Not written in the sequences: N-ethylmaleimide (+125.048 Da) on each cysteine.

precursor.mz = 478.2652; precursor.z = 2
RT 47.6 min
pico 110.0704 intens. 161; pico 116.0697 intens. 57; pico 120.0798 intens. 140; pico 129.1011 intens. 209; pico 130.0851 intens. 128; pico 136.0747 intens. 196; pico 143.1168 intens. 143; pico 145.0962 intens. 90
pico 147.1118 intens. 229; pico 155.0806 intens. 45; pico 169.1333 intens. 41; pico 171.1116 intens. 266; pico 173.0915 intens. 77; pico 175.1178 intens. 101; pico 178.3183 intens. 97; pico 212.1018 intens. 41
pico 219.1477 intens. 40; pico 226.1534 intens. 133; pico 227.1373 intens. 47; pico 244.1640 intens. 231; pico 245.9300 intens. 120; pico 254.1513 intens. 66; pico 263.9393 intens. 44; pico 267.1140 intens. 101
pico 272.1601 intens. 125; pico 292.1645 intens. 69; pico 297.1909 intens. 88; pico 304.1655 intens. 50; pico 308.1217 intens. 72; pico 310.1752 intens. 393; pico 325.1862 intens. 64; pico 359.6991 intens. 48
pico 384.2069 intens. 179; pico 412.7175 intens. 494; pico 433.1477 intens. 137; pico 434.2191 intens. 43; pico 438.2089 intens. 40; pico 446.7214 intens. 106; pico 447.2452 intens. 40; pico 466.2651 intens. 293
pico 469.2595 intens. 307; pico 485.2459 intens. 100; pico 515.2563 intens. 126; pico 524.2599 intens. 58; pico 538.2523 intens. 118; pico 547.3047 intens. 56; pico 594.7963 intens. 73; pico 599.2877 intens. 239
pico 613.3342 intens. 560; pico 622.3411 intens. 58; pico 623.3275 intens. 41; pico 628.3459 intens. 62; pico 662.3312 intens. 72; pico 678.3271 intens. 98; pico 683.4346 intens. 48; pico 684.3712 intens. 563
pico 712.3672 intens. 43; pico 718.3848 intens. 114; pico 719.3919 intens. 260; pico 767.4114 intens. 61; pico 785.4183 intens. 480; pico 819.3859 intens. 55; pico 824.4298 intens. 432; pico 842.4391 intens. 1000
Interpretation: LGTAFGVYK
How sure: 0.99
Close rivals: none
Mods: none; Molecular formula: C46H70N10O12; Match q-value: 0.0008; Neutral mass: 954.516 Da
Annotation: immonium F at 120.0798, y1-H2O+ at 129.1011, y1-NH3+ at 130.0851, immonium Y at 136.0747, a2+ at 143.1168, int. TA-CO at 145.0962, y1+ at 147.1118, int. TA-H2O at 155.0806, b2+ at 171.1116, int. TA at 173.0915, a3+ at 244.1640, b3-H2O+ at 254.1513, b3+ at 272.1601, y2-H2O+ at 292.1645, int. FGV at 304.1655, y2+ at 310.1752, b4-H2O+ at 325.1862, y7-H2O++ at 384.2069, y8-H2O++ at 412.7175, y4+ at 466.2651, precursor-H2O++ at 469.2595, y5+ at 613.3342, b7-H2O+ at 628.3459, y6+ at 684.3712, y7-H2O+ at 767.4114, y7+ at 785.4183, y8-H2O+ at 824.4298, y8+ at 842.4391

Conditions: Organisms in this study: Yarrowia lipolytica and Rhodotorula toruloides. Experimental condition: strain: IFO0880; material: cells; method: label-free data-dependent acquisition, Orbitrap Fusion Lumos. The protein sample was treated with trypsin for digestion. Fragmentation = HCD.